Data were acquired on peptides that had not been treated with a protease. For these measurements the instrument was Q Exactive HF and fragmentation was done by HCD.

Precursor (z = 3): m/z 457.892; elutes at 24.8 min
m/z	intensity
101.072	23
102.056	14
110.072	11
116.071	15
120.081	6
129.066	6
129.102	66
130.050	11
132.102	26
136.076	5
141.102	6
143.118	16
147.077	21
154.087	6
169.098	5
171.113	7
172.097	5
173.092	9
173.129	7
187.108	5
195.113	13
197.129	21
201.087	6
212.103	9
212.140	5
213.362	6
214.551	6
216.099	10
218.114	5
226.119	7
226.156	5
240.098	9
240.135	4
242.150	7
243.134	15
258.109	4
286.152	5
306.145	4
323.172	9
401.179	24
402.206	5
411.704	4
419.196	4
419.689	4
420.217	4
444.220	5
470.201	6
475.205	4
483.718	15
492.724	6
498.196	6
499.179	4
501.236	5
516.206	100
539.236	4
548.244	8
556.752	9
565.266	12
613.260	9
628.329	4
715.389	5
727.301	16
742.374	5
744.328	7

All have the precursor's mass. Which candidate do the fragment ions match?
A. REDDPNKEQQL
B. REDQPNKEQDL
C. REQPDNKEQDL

(A)
Matching the b and y ions to the spectrum gives 8 for A, 3 for B and 2 for C.

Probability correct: 99%
Peak identities: 101.072 [imm(Q)] | 102.056 [imm(E)] | 132.102 [y1] | 242.150 [y2-H2O] | 243.134 [y2-NH3] | 286.152 [b2] | 401.179 [b3] | 419.196 [b7-H2O²⁺] | 419.689 [b7-NH3²⁺] | 420.217 [y7-NH3²⁺] | 483.718 [b8-H2O²⁺] | 492.724 [b8²⁺] | 498.196 [b4-H2O] | 499.179 [b4-NH3] | 516.206 [b4] | 548.244 [b9-NH3²⁺] | 556.752 [b9²⁺] | 613.260 [b5] | 628.329 [y5-NH3] | 727.301 [b6] | 742.374 [y6-NH3]